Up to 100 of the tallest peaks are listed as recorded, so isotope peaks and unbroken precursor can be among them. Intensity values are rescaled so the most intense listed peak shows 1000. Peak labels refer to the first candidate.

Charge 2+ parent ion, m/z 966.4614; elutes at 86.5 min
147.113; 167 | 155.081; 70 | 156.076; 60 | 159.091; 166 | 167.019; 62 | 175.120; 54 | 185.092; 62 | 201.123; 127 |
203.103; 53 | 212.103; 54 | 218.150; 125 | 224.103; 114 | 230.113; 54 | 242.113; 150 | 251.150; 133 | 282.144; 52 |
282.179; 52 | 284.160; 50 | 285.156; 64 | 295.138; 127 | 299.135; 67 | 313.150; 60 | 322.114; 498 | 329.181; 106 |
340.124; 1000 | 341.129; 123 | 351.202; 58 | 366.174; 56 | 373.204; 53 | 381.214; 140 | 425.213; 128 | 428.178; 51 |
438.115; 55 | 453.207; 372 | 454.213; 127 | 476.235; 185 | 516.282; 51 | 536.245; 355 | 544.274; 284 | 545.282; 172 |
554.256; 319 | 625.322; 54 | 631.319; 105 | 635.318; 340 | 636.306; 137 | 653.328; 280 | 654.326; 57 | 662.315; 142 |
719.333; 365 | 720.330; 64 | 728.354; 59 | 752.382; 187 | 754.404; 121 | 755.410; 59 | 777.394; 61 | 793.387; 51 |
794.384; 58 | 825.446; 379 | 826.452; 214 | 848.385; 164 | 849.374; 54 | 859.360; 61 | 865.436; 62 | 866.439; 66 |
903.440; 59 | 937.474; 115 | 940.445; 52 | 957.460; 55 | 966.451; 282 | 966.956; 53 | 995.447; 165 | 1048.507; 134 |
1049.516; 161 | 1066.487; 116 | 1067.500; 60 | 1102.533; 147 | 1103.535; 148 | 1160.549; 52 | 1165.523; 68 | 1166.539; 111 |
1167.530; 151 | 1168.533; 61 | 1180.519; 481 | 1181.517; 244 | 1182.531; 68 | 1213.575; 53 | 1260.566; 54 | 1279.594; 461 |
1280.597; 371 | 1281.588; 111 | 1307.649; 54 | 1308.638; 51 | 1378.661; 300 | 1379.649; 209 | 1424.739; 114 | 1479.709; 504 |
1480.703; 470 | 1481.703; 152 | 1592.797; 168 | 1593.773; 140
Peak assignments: 147.113: y1 +K | 218.150: y2 +A | 476.235: y4 +EE | 662.315: y5 +W | 719.333: y6 +G | 848.385: y7 +E | 995.447: y8 +F | 1066.487: y9 +A | 1180.519: y10 +N | 1279.594: y11 +V | 1378.661: y12 +V | 1479.709: y13 +T | 1592.797: y14 +L | 865.436: y15++ +H | 340.124: b3 +SDH | 453.207: b4 +L | 554.256: b5 +T | 653.328: b6 +V | 866.439: b8 +VN | 937.474: b9 +A | 1213.575: b11 +FE | 201.123: y2-NH3 | 329.181: y3-H2O | 322.114: b3-H2O | 536.245: b5-H2O | 635.318: b6-H2O | 425.213: b8-NH3++ | 849.374: b15-NH3++ | 957.460: precursor-H2O++ | 251.150: HL internal | 285.156: VNA internal | 366.174: DHL internal | 159.091: imm. W | 341.129: b3 isotope | 454.213: b4 isotope | 654.326: b6 isotope | 1181.517: y10 isotope | 1280.597: y11 isotope | 1480.703: y13 isotope | 1481.703: y13 2nd isotope
Proposed peptides:
1) SDHLTVVNAFEGWEEAK: high, 99%
Modifications: none
Elemental formula: C86H126N22O29
Theoretical neutral mass: 1930.9061 Da
Precursor error: +1.1 ppm
Neutral mass: 1930.908 Da
Order taken from the database: S1-D2

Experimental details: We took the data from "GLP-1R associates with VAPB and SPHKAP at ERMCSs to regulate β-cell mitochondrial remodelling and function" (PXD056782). Derived from Rattus norvegicus. Proteins were proteolysed with trypsin. Peptides were fragmented with HCD and the spectra were recorded on Q Exactive.